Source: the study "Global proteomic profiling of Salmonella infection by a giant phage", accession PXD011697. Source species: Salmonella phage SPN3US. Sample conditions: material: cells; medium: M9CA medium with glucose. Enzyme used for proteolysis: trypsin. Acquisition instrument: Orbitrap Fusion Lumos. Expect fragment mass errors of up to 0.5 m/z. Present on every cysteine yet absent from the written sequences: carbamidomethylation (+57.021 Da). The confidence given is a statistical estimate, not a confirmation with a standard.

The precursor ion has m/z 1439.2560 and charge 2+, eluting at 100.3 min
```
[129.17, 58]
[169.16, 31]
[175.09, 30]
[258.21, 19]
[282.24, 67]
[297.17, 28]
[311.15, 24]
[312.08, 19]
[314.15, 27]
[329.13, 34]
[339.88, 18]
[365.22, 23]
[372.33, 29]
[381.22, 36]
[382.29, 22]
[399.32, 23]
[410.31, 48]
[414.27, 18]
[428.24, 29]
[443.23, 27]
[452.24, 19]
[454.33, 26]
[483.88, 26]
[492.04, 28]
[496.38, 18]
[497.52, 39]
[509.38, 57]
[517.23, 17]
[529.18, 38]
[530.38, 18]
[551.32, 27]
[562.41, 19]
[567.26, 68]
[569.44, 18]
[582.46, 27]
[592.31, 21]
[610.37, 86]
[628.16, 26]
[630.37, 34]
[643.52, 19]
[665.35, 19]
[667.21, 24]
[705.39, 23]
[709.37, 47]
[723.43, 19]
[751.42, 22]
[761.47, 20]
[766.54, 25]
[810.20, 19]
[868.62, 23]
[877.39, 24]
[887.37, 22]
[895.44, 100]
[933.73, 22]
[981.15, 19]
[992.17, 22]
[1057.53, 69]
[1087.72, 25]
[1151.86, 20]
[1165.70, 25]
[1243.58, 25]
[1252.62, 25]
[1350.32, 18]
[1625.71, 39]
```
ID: AEKPAIVGEPEMPATIADVAQETGALLR
ID confidence: confident
Modifications: none | Molecular formula: C125H209N33O42S | Precursor error: +0.7 ppm | Share of listed intensity explained: 38% | Backbone bonds with an ion: 13 of 27 | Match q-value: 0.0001 | Measured neutral mass: 2876.497 Da | Residues whose order the peaks leave open: A1-K3, P4-I6, P10-M12, P13-T15, A17-D18, V19-A20, Q21-E22, G24-L27
Ions assigned: y1 = 175.09, b3-H2O = 311.15, b3 = 329.13, y4-H2O = 454.33, y5 = 529.18, y5 13C = 530.38, b6-H2O = 592.31, b6 = 610.37, y6 = 630.37, b7 = 709.37, b15 2+ = 761.47, b8 = 766.54, b9-H2O = 877.39, y8 = 887.37, b9 = 895.44, y19 2+ = 992.17, y10 = 1057.53, y12 = 1243.58, b12 = 1252.62, y16 = 1625.71